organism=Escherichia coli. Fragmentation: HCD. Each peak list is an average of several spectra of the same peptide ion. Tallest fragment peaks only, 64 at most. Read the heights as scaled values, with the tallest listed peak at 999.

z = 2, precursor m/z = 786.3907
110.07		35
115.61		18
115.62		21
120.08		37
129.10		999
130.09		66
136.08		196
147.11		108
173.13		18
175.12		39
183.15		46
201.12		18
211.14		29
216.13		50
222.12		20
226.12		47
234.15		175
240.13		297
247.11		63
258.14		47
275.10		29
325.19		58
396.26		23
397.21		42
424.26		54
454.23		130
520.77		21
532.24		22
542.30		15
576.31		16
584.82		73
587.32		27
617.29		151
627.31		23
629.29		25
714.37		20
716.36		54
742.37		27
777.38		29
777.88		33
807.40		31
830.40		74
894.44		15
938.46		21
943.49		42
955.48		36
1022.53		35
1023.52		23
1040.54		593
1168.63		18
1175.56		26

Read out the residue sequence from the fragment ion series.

The precursor m/z of 786.3907 at charge 2+ translates to a neutral mass of 1570.767 Da.

Here is the y series, read from the C-terminus and starting from water plus a proton (19.018):
y1 147.11: +128.09 = K
y2 234.15: +87.04 = S
y3 397.21: +163.06 = Y
y4 454.23: +57.02 = G
y5 617.29: +163.06 = Y
y6 716.36: +99.07 = V
y7 830.40: +114.04 = N
y8 943.49: +113.09 = L/I
y9 1040.54: +97.05 = P
y10 1168.63: +128.09 = K
Delta (MH+ - last y): 403.14 = a gap of unknown composition

Starting from a proton (1.007), the b series reads from the N-terminus:
b? 275.10: +274.09 = a gap of unknown composition
b? 532.24: +257.14 = a gap that could be E + K, or R + T
b? 629.29: +97.05 = P
b? 742.37: +113.08 = L/I
b? 955.48: +213.11 = a gap that could be G + R, or N + V
b? 1175.56: +220.08 = a gap that could be G + Y
MH+ less water exceeds the last b ion by 378.20, corresponding to a gap of unknown composition

The complement of y 1168.63 lies 129.05 from b 275.10: E

Partial sequence: {274.09}EKPLNVYGYSK. Leu and Ile weigh the same, so both are written L.

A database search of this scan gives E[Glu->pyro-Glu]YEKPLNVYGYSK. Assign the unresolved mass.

E[Glu->pyro-Glu]Y weighs 274.095, for the gap of 274.09.
The peptide's calculated mass is 1570.767 Da.

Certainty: confident, 99%
What each peak is: y1-H2O 129.10, y1-NH3 130.09, immonium Y 136.08, y1 147.11, internal-PL-CO 183.15, internal-PL 211.14, y2-H2O 216.13, y2 234.15, internal-EK-H2O 240.13, a2 247.11, internal-EK 258.14, b2 275.10, internal-PLN 325.19, y3 397.21, internal-PLNV 424.26, y4 454.23, y9(2+) 520.77, b4 532.24, y10-NH3(2+) 576.31, y10(2+) 584.82, internal-PLNVY 587.32, y5 617.29, b5 629.29, a6 714.37, y6 716.36, b6 742.37, precursor-H2O(2+) 777.38, precursor-NH3(2+) 777.88, y7 830.40, b8-NH3 938.46, y8 943.49, b8 955.48, y9-H2O 1022.53, y9-NH3 1023.52, y9 1040.54, y10 1168.63, b10 1175.56